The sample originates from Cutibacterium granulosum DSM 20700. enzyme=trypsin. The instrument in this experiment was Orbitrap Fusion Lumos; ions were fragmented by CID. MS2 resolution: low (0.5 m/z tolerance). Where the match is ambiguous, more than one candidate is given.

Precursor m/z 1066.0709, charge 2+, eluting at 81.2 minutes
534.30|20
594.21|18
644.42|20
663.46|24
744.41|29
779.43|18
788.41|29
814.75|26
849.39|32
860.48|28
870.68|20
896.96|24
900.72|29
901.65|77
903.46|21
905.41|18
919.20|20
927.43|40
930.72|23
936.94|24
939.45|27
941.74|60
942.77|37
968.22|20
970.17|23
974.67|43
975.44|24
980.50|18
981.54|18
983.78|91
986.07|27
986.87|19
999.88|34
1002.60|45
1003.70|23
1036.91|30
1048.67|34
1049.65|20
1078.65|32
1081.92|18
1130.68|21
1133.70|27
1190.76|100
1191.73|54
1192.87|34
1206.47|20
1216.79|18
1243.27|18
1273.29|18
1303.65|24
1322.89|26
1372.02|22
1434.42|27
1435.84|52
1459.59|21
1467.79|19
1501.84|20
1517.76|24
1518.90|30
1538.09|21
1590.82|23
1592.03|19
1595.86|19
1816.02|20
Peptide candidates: {"MAGIIGADLVGMSTALEAIAAR": "highly likely"}
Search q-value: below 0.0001; Stretches of unproven order: M1-G3, I4-A7, D8-V10, T14-L16, E17-R22
Assignments: y(10)+ 1002.60 | y(11)+ 1133.70 | y(12)+ 1190.76 | y(15)+ 1517.76 | y(19)++ 936.94 | b(10)+ 941.74 | b(13)+ 1216.79 | b(16)+ 1501.84 | b(11)-H2O+ 980.50 | y(8)+ or y(17)-H2O++ 814.75 | b(10)+ 13C 942.77 | y(10)+ 13C 1003.70 | y(12)+ 13C 1191.73